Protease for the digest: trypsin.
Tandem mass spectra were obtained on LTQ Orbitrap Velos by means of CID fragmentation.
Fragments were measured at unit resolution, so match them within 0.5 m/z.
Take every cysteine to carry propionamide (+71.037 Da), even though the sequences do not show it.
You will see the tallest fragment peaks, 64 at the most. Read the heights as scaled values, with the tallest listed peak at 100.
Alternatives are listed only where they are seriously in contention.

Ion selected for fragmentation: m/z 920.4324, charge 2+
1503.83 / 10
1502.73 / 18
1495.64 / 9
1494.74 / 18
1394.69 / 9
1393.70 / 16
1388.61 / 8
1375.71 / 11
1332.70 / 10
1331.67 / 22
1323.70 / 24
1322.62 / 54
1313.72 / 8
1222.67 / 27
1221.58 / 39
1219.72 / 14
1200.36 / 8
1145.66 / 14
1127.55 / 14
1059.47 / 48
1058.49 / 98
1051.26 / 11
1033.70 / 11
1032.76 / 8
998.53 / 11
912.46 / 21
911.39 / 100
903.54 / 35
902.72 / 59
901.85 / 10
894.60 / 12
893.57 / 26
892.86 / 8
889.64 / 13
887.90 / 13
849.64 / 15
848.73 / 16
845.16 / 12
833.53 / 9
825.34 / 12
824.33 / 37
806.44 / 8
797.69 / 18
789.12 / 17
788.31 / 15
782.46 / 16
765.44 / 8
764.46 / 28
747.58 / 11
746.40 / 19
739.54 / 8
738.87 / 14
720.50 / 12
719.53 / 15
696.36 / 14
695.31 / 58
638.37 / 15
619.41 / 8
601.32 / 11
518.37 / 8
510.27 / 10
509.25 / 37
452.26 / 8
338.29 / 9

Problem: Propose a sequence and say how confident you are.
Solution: FVVTATYFSEGEGNYR
Confidence: almost certain, 99%
Runners-up: n/a

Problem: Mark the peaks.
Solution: 911.39 (y8), 1058.49 (y9), 695.31 (y6), 1322.62 (y11), 1059.47 (y9 iso1), 1221.58 (y10), 824.33 (y7), 509.25 (y4), 764.46 (b7-H2O), 1222.67 (y10 iso1), 1323.70 (y11 iso1), 1331.67 (b12), 912.46 (y8 iso1), 797.69 (y14++), 1502.73 (b14), 1494.74 (y13), 782.46 (b7), 1393.70 (y12), 638.37 (y5), 696.36 (y6 iso1), 1127.55 (b10-H2O), 1145.66 (b10), 825.34 (y7 iso1), 998.53 (b9-H2O), 601.32 (b6-H2O), 510.27 (y4 iso1), 1332.70 (b12 iso1), 1503.83 (b14 iso1), 1495.64 (y13 iso1), 338.29 (y2), 1394.69 (y12 iso1), 619.41 (b6), 1313.72 (b12-H2O), 806.44 (y7-H2O), 452.26 (y3), 518.37 (b5), 1388.61 (b13)